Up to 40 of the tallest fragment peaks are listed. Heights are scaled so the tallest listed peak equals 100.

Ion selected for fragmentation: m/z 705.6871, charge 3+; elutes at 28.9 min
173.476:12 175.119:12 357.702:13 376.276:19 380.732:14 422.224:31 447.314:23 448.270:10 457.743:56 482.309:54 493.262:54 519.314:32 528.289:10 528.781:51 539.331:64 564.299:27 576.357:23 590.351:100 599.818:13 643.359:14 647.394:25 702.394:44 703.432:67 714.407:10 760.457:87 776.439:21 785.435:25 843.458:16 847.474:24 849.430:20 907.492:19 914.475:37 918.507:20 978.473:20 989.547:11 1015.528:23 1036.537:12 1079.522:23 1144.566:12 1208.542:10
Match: (+229.16)-FAAALGM(+15.99)ETEM(+15.99)YGPPLR (0.99)
Modifications: a TMT 6/10/11-plex tag on the N-terminus, oxidation on M7 and oxidation on M11
Elemental formula: C91[13C]4H148N21[15N]O28S2
Calculated mass: 2114.0379 Da
Bond coverage: 12 of 16
From protein: SAM domain-containing protein (CHLRE_16g687966v5, A0A2K3CW66)
Location: 643-659
Neutral mass: 2114.039 Da
Stretches of unproven order: F1-A3, P14-L16
Peak identities:
- 175.119: y1
- 482.309: y4
- 539.331: y5
- 702.394: y6
- 849.430: y7
- 978.473: y8
- 1079.522: y9
- 519.314: b3
- 590.351: b4
- 703.432: b5
- 760.457: b6
- 907.492: b7
- 1036.537: b8
- 785.435: y7-CH4SO
- 914.475: y8-CH4SO
- 1015.528: y9-CH4SO
- 1144.566: y10-CH4SO

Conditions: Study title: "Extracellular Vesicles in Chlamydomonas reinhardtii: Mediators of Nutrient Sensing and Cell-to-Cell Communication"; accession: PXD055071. The origin of the sample is Chlamydomonas reinhardtii. Sample conditions: material: extracellular vesicles from culture medium. Digestion was done with trypsin. Fragmentation: HCD; instrument: Orbitrap Fusion.